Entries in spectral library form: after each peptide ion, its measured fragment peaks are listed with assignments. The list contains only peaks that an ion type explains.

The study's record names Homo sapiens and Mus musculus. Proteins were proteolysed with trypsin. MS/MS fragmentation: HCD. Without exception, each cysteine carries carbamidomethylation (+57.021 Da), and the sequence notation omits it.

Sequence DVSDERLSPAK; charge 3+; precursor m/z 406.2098
129.102 [25] (y1-H2O)
130.086 [17] (y1-NH3)
141.103 [4] (internal PA-CO)
147.112 [30] (y1)
169.097 [5] (internal PA)
187.107 [100] (a2)
215.103 [11] (b2)
218.150 [4] (y2)
315.203 [7] (y3)
400.735 [23] (y7++)
458.246 [7] (y8++)
501.763 [55] (y9++)
Reliability: almost certain